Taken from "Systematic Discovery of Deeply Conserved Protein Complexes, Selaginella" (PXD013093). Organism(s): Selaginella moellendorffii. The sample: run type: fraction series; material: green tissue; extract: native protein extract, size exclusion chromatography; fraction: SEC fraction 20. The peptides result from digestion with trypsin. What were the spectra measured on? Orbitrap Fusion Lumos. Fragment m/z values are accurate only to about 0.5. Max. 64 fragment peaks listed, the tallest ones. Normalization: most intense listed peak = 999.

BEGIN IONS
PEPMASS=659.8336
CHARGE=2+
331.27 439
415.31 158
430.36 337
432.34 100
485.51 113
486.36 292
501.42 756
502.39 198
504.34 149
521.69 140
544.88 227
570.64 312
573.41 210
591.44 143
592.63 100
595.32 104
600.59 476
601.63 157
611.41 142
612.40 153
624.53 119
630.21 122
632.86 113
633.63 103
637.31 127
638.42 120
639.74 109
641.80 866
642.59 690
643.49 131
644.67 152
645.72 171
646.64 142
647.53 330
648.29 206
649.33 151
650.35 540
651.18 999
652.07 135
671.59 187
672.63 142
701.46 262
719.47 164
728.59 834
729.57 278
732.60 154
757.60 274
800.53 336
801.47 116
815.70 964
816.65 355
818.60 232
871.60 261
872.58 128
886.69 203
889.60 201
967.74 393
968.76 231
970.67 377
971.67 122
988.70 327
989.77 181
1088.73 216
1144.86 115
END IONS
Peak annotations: 331.27 (y3), 430.36 (y4), 501.42 (y5), 600.59 (y6), 671.59 (y7), 728.59 (y8), 815.70 (y9), 886.69 (y10), 1088.73 (y12), 504.34 (b5), 591.44 (b6), 719.47 (b8), 818.60 (b9), 889.60 (b10), 988.70 (b11), 1144.86 (b13), 415.31 (b4-H2O), 486.36 (b5-H2O), 573.41 (b6-H2O), 701.46 (b8-H2O), 800.53 (b9-H2O), 871.60 (b10-H2O), 970.67 (b11-H2O), 651.18 (precursor-H2O^2), 502.39 (y5 13C), 601.63 (y6 13C), 729.57 (y8 13C), 801.47 (b9-H2O 13C), 816.65 (y9 13C), 872.58 (b10-H2O 13C), 971.67 (b11-H2O 13C), 989.77 (b11 13C)
Top hit: ETSDASGAVAVGVR
Match confidence: high, 99%
Also possible: none
PTMs: none
Chemical formula: C53H91N17O22
Theoretical neutral mass: 1317.6525 Da
Precursor mass error: +0.1 ppm
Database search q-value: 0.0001
Protein: Peptidase M16 N-terminal domain-containing protein (SELMODRAFT_446750, D8SU11)
Protein positions: 708-721
Order not fixed by the main ion series: E1-T2, S3-D4, G12-V13